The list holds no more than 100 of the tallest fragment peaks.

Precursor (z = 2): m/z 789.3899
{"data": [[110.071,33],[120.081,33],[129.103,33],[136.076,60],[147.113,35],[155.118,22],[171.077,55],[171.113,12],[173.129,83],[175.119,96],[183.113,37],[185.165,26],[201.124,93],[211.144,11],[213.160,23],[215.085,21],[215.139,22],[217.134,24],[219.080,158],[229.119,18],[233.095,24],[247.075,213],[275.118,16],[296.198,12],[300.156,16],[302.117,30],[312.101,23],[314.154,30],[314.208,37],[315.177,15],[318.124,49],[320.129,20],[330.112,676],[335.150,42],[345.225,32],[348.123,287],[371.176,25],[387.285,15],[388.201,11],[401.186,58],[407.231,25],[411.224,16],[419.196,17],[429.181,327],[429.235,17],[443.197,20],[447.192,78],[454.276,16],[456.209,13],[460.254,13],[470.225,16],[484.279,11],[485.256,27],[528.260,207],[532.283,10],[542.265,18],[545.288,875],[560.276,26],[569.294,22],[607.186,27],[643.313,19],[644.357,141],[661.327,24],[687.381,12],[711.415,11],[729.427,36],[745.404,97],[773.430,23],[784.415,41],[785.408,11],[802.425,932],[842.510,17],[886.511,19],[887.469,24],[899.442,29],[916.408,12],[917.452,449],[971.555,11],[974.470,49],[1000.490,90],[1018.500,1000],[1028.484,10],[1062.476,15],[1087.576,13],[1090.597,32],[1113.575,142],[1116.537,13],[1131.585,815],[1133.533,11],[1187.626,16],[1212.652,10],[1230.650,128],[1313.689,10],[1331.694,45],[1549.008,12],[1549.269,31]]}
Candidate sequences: {"DMTVLTDGTVPLC(cam)R": "99%"}
Modifications: carbamidomethylation on C13 | Elemental formula: C65H112N18O23S2 | Precursor error: +4.0 ppm | Share of listed intensity explained: 87%
Peak identities: 175.119 y1, 335.150 y2, 545.288 y4, 644.357 y5, 745.404 y6, 802.425 y7, 917.452 y8, 1018.500 y9, 1131.585 y10, 1230.650 y11, 1331.694 y12, 247.075 b2, 348.123 b3, 447.192 b4, 560.276 b5, 661.327 b6, 318.124 y2-17, 528.260 y4-17, 784.415 y7-18, 899.442 y8-18, 1000.490 y9-18, 1113.575 y10-18, 1212.652 y11-18, 1313.689 y12-18, 330.112 b3-18, 429.181 b4-18, 542.265 b5-18, 643.313 b6-18, 916.408 b9-18, 219.080 a2, 320.129 a3, 419.196 a4, 532.283 a5, 173.129 internal-TV-28, 183.113 internal-TV-18, 185.165 internal-VL-28, 201.124 internal-TV, 211.144 internal-PL, 213.160 internal-VL, 215.085 internal-MT-18, 215.139 internal-LT, 233.095 internal-MT, 296.198 internal-TVL-18, 314.208 internal-TVL, 371.176 internal-PLC(cam), 429.235 internal-VLTD

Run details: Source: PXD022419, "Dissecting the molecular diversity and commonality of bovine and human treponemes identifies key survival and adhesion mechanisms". Digestion enzyme: trypsin. Source instrument: Q Exactive.